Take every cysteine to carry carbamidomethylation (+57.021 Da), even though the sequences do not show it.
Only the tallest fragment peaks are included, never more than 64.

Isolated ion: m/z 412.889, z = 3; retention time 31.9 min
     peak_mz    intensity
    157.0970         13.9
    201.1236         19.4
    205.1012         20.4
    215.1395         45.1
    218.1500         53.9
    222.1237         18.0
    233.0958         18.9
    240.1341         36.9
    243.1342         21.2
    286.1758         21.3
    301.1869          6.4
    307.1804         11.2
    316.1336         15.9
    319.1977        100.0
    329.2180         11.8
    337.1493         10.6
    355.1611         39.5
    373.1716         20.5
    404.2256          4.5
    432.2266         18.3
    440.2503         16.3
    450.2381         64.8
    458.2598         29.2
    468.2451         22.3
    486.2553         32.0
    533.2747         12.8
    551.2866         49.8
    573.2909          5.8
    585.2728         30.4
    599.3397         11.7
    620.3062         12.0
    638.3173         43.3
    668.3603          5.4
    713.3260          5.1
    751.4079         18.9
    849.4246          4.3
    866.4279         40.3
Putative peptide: LEKDLSTMTAK (99%)
Mods: none
Molecular formula: C52H93N13O19S
Monoisotopic mass: 1235.6431 Da
Cleavages seen: 8 of 10
Precursor neutral mass: 1235.645 Da
Order not shown by the fragments: L1-E2, A10-K11
Peaks accounted for:
319.20 y3
450.24 y4
218.15 y2
551.29 y5
215.14 a2
638.32 y6
866.43 y8
355.16 internal EKD-H2O
486.26 b4
458.26 a4
468.25 b4-H2O
243.13 b2
373.17 internal EKD
205.10 internal TM-CO
201.12 y2-NH3
751.41 y7
233.10 internal TM
432.23 y4-H2O
533.27 y5-H2O
620.31 y6-H2O
599.34 b5
301.19 y3-H2O
668.36 b6-H2O

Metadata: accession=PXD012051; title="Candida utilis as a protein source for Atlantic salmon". The sample material stems from Salmo salar. Conditions of this sample: material: blood plasma. The digesting enzyme was trypsin. Data acquired on Q Exactive.